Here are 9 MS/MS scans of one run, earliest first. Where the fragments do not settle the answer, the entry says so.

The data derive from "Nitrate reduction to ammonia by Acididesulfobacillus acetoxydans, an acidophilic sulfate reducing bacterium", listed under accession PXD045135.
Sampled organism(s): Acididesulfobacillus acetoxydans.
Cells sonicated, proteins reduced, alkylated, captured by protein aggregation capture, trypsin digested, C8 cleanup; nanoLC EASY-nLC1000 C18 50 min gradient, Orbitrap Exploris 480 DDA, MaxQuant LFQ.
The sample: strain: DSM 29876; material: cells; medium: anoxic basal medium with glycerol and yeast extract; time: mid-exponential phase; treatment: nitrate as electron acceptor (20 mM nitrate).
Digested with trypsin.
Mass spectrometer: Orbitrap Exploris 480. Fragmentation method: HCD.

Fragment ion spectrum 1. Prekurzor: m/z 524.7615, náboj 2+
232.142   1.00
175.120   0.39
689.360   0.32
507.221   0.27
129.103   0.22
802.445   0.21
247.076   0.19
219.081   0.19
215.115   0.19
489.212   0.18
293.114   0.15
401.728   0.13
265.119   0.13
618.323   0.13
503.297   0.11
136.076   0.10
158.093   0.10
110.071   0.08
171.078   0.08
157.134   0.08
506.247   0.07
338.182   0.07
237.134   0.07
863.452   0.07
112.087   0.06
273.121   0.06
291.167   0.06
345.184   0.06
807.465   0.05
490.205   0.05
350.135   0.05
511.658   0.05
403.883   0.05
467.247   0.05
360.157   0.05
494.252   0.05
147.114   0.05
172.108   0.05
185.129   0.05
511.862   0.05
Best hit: DMLADKAER (confidence 99%)
Mods: none; Elemental formula: C42H73N13O16S; Calculated monoisotopic mass: 1047.5019 Da; Organism: Acididesulfobacillus acetoxydans; Order not shown by the fragments: K6-E8
Peaks accounted for: imm R-NH3 (112.087), y1-NH3 (158.093), y1 (175.120), a2 (219.081), b2 (247.076), y6 2+ (345.184), b3 (360.157), y7 2+ (401.728), y8 2+ (467.247), y4 (503.297), y5 (618.323), y6 (689.360), y7 (802.445)

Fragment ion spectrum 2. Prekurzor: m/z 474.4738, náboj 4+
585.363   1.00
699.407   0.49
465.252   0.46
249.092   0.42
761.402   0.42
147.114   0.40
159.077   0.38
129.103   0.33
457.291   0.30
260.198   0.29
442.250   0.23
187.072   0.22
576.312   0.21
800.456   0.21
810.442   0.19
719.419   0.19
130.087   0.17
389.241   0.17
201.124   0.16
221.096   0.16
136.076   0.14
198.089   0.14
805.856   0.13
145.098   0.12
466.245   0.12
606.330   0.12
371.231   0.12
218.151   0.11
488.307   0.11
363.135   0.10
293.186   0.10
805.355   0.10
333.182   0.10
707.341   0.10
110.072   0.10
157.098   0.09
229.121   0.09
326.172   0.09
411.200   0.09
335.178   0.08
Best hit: ITADTDRDHYMTAGEAK (confidence 90%)
Mods: none; Elemental formula: C78H123N23O30S; Calculated monoisotopic mass: 1893.8527 Da; Organism: Acididesulfobacillus acetoxydans; Order not shown by the fragments: I1-A3, D4-Y10, M11-E15
Peaks accounted for: imm H (110.072), y1-H2O (129.103), y1-NH3 (130.087), imm Y (136.076), y1 (147.114), y2-NH3 (201.124), y2 (218.151), y5-H2O 2+ (229.121), y7 (707.341), y14 2+ (805.355), y14 2+ M+1 (805.856)
Probable co-eluting peptide: M[Oxidation]TNPVELK (2+), giving b2 (249.092), y2 (260.198), b3 (363.135), y3 (389.241), y4 (488.307), y5 (585.363), y6 (699.407), y7 (800.456)

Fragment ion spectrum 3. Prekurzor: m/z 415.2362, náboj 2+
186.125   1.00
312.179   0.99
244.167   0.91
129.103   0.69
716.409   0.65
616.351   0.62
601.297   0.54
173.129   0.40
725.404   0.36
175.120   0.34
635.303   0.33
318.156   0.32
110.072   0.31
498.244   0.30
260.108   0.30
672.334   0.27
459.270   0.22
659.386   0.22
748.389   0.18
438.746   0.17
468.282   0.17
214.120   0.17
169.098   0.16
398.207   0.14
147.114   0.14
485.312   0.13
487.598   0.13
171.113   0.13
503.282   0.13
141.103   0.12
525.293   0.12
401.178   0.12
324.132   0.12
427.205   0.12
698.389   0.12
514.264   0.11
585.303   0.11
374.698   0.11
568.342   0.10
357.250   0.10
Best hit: NVMQIPK (confidence 99%)
Mods: none; Elemental formula: C36H64N10O10S; Calculated monoisotopic mass: 828.4528 Da; Organism: Acididesulfobacillus acetoxydans; Order not shown by the fragments: N1-V2
Peaks accounted for: y1-H2O (129.103), y1 (147.114), a2 (186.125), b2 (214.120), y2 (244.167), y3 (357.250), y4-NH3 (468.282), y4 (485.312), y5 (616.351), y6-NH3 (698.389)
Probable co-eluting peptide: SLREDALKLHADHR (4+), giving y1 (175.120), y2 (312.179), y3 (427.205), y4 (498.244), b5 (601.297), y5 (635.303), b6 (672.334), y6 (748.389)

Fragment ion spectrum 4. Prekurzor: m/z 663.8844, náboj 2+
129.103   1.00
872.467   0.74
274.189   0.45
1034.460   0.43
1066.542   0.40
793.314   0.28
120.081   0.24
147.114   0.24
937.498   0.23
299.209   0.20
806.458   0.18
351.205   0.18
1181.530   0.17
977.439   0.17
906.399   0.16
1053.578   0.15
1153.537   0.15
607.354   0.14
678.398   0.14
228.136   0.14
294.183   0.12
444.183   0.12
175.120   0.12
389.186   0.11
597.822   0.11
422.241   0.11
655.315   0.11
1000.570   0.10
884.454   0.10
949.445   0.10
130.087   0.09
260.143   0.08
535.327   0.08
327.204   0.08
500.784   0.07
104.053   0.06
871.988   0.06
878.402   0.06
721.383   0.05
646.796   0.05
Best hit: IGGVKPTWVDVR (confidence 90%)
Mods: none; Elemental formula: C61H99N17O16; Calculated monoisotopic mass: 1325.7456 Da; Organism: Acididesulfobacillus acetoxydans; Order not shown by the fragments: I1-G3, P6-D10
Peaks accounted for: y1 (175.120), b3 (228.136), y2 (274.189), a4 (299.209), b4 (327.204), y8 2+ (500.784), b6-NH3 (535.327), y7 (872.467), y8 (1000.570), b10 (1053.578)
Probable co-eluting peptide: GRDDYGELAGFK (2+), giving y1 (147.114), y2 (294.183), y3 (351.205), y4 (422.241), b4 (444.183), b7 (793.314), y8 (884.454), b8 (906.399), b9 (977.439), b10 (1034.460), b11 (1181.530)

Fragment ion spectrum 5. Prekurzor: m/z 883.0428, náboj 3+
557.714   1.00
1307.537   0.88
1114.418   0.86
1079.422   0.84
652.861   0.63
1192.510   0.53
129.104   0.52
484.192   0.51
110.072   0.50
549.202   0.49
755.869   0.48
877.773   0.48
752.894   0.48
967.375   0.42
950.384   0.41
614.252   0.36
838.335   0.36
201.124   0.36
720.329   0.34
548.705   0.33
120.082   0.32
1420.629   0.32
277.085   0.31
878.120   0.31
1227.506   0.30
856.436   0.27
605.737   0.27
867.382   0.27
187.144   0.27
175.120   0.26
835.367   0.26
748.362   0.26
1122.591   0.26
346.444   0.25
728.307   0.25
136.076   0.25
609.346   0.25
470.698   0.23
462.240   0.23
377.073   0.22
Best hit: LGHDDEGNEM[Oxidation]LLDIEDDEEWEK (confidence 90%)
Mods: oxidation on M10; Elemental formula: C110H163N27O47S; Calculated monoisotopic mass: 2646.0915 Da; Organism: Acididesulfobacillus acetoxydans; Order not shown by the fragments: L1-N8, W20-K22
Peaks accounted for: imm H (110.072), y1-H2O (129.104), int. EM[Oxidation] (277.085), y3 (462.240), b9 2+ (484.192), b10-H2O 2+ (548.705), b10-NH3 2+ (549.202), b10 2+ (557.714), b11-NH3 2+ (605.737), b11 2+ (614.252), y5 (720.329), b13 2+ (728.307), y6 (835.367), b8 (838.335), y7 (950.384), b9 (967.375), y8 (1079.422), b10 (1114.418), y9 (1192.510), b11 (1227.506), y10 (1307.537), y11 (1420.629)

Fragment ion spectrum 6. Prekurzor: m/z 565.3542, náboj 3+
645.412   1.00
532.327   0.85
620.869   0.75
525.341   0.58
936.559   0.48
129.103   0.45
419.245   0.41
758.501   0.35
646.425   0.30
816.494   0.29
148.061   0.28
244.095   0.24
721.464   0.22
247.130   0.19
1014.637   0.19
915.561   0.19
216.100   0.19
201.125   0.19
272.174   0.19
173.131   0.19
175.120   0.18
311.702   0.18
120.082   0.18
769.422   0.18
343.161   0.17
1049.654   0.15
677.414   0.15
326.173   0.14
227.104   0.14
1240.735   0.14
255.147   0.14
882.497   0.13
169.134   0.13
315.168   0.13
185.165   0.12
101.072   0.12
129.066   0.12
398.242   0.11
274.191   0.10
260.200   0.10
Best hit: KPISVPVSQILLFPR (confidence 99%)
Mods: none; Elemental formula: C81H136N20O19; Calculated monoisotopic mass: 1693.0291 Da; Organism: Acididesulfobacillus acetoxydans; Order not shown by the fragments: K1-V5, S8-Q9
Peaks accounted for: imm Q (101.072), imm F (120.082), int. IS-CO (173.131), y1 (175.120), int. IS (201.125), int. SQ (216.100), y2-NH3 (255.147), y2 (272.174), b6 2+ (311.702), int. VSQ (315.168), y3 (419.245), b5 (525.341), y4 (532.327), y5 (645.412), b7 (721.464), y6 (758.501), b9 (936.559), b10 (1049.654)
Probable co-eluting peptide: AGDVIPEVVTVLAEKR (3+), giving b2 (129.066), b3 (244.095), b4 (343.161), y7 (816.494), y9 (1014.637), y11 (1240.735)

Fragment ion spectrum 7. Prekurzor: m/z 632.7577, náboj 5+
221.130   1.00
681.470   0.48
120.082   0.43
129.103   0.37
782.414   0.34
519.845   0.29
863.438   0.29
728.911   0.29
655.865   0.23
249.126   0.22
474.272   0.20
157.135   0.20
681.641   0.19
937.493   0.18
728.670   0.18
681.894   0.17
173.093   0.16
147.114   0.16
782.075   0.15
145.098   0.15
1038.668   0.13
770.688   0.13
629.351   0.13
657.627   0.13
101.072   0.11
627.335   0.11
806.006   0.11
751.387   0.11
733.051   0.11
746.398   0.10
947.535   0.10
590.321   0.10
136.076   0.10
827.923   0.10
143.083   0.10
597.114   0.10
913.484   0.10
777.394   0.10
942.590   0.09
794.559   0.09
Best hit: TFSTPHGGGGPGAGPVGVKEFLAPFLPKPLVK (confidence 60%)
Peaks accounted for: imm F (120.082), y1-H2O (129.103), y1 (147.114), a2 (221.130), b2 (249.126), y9 2+ (519.845), p-NH3 5+ (629.351), y6 (681.470), y7 (794.559), y9 (1038.668)

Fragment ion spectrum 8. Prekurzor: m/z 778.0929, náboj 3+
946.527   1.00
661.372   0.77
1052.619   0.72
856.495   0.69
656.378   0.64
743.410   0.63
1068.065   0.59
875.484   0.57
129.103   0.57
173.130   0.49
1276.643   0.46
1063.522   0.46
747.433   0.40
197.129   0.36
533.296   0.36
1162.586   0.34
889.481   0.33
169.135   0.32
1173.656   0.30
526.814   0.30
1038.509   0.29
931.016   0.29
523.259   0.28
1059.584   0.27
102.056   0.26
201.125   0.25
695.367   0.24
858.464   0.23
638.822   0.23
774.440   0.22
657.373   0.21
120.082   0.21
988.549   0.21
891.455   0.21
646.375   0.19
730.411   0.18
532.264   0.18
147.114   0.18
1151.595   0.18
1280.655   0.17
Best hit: LIKFEYDELEPVLSPAEALR (confidence 90%)
Mods: none; Elemental formula: C108H170N24O33; Calculated monoisotopic mass: 2331.2362 Da; Organism: Acididesulfobacillus acetoxydans; Order not shown by the fragments: L1-E8, P11-V12, P15-R20
Peaks accounted for: imm E (102.056), imm F (120.082), b3-H2O 2+ (169.135), y10 2+ (526.814), y6 (656.378), y7 (743.410), y8 (856.495), b8 (1038.509), y10 (1052.619), b9 (1151.595), b10 (1280.655)
Probable co-eluting peptide: SLGGSDRFATAVNIAQTLGSLEK (3+), giving y1 (147.114), b2 (201.125), y5 (533.296), y7 (747.433), y8 (875.484), y9 (946.527), b11 (1063.522), y11 (1173.656), b13 (1276.643)

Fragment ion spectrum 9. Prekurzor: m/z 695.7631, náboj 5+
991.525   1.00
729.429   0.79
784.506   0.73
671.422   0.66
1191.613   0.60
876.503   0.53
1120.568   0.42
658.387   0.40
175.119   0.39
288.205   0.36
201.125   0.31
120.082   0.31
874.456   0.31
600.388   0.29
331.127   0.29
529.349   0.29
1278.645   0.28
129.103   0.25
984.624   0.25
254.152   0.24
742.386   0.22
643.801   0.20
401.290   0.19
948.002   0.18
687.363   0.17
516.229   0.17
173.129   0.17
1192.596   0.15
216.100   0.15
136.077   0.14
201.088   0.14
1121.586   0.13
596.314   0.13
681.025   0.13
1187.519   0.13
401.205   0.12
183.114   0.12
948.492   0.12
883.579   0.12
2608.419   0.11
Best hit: KTPLLFSSSTEAELDHPYGWSKRDAEAAVLR (confidence 60%)
Peaks accounted for: imm F (120.082), imm Y (136.077), y1 (175.119), y2 (288.205), y5 (529.349), b11 2+ (596.314), y6 (658.387), b13-H2O 2+ (687.363), y7 (729.429), b11 (1191.613)
Probable co-eluting peptide: TNDVAGDGTTTATVLAQAIIR (3+), giving b2 (216.100), b3 (331.127), y3 (401.290), y5 (600.388), y6 (671.422), y7 (784.506), y8 (883.579), y9 (984.624)